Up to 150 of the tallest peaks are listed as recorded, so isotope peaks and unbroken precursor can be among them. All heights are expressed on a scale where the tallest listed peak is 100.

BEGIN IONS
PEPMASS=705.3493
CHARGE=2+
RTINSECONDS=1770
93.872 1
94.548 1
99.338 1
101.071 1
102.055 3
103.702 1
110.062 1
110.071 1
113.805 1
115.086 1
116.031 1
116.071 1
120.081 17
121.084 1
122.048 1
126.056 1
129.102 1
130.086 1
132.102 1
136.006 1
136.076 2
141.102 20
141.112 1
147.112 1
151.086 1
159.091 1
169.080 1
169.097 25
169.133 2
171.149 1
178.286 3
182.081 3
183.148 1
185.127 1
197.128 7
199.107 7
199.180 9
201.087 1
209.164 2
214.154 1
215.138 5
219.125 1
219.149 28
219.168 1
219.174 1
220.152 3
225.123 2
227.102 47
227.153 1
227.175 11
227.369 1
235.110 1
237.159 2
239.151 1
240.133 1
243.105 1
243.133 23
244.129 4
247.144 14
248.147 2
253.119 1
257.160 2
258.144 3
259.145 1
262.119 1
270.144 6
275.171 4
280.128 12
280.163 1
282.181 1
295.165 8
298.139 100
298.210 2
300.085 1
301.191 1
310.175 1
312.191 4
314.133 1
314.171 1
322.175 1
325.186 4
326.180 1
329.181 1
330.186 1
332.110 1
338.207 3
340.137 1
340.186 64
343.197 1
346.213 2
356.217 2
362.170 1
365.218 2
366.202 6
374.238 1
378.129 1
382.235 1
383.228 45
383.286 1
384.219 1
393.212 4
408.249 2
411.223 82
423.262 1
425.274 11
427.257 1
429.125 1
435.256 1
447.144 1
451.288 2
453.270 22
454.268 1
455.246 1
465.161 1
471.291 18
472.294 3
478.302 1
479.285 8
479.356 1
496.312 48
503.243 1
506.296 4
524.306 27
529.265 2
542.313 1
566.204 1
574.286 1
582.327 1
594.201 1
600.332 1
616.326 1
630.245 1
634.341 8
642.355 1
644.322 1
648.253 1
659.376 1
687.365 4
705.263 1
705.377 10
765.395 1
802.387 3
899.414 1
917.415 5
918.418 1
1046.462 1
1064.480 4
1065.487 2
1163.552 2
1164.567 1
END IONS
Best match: FVVFDDSEPVQK
Confidence: 90%
Modifications: none
Calculated monoisotopic mass: 1408.6874 Da
Precursor error: -2.4 ppm
Intensity explained: 15%
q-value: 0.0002
Source protein: Ras GTPase-activating protein-binding protein 1 (G3BP1, Q13283)
Location: 382-393
Protein's organism: Homo sapiens
Measured neutral mass: 1408.684 Da
Termini: one end was not made by the enzyme
Stretches of unproven order: F1-V2
Peak annotations:
immonium Q: 101.07
immonium E: 102.06
immonium F: 120.08
immonium F iso1: 121.08
y1-H2O: 129.10
y1-NH3: 130.09
y1: 147.11
a2: 219.15
a2 iso1: 220.15
b2: 247.14
b2 iso1: 248.15
y2-H2O: 257.16
y2-NH3: 258.14
y2-NH3 iso1: 259.15
y2: 275.17
b3: 346.21
y3: 374.24
y4-NH3: 454.27
y4: 471.29
y4 iso1: 472.29
y5-H2O: 582.33
y5: 600.33
y6: 687.37
y7: 802.39
y8-H2O: 899.41
y8: 917.42
y8 iso1: 918.42
y9: 1064.48
y9 iso1: 1065.49
y10: 1163.55

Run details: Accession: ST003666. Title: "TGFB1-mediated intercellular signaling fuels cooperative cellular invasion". The sample was prepared from Homo sapiens. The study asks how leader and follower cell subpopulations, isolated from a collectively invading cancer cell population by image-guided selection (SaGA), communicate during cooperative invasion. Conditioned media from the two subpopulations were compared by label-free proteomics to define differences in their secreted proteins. Sample details: material: conditioned medium; strain: follower subpopulation. Proteolytic enzyme: trypsin. The measurements used Thermo Orbitrap Fusion Lumos Tribrid as the mass spectrometer and HCD for fragmentation.